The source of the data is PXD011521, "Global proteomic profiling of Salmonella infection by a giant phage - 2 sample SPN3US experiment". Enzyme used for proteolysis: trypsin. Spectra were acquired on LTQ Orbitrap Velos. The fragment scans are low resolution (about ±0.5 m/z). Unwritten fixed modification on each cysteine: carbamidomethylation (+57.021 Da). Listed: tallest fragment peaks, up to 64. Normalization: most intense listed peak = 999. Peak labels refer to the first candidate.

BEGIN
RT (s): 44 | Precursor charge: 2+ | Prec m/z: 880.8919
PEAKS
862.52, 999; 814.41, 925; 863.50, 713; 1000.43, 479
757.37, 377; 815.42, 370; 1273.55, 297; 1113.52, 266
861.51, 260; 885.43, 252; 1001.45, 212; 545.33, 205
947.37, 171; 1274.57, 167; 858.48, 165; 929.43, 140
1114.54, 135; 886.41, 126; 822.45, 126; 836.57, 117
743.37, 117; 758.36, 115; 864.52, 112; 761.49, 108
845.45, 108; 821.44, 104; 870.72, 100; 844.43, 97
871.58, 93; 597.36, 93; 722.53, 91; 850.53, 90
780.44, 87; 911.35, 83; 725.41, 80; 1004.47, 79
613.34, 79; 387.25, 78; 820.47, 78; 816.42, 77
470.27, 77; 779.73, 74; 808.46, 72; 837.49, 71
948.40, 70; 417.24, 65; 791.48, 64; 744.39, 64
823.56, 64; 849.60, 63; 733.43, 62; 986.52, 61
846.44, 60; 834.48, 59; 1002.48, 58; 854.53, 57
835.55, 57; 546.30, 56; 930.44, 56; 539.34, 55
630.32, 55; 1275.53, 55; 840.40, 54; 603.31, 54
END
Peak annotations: y(3) +QNR (417.24); y(4) +Q (545.33); y(6) +PD (757.37); y(7) +G (814.41); y(8) +A (885.43); y(9) +D (1000.43); y(10) +L (1113.52); y(11) +C (1273.55); y(13) 2+ +GL (722.53); b(7) (761.49); b(9) +DA (947.37); b(10) +G (1004.47); y(15)-H2O 2+ (821.44); b(5)-H2O (470.27); b(6)-H2O (630.32); b(7)-H2O (743.37); b(9)-H2O (929.43); b(10)-H2O (986.52); a(7) (733.43); y(4) iso1 (546.30); b(7)-H2O iso1 (744.39); y(6) iso1 (758.36); y(7) iso1 (815.42); y(8) iso1 (886.41); b(9) iso1 (948.40); y(9) iso1 (1001.45); y(10) iso1 (1114.54); y(11) iso1 (1274.57)
Potential peptides:
- TTDGLCLDAGPDQQNR: 99%
Elemental formula: C69H113N23O29S
Calculated mass: 1759.7795 Da
Intensity explained: 53%
Observed mass: 1759.769 Da
Order not shown by the fragments: T1-D3, G4-L5, P11-D12, Q14-R16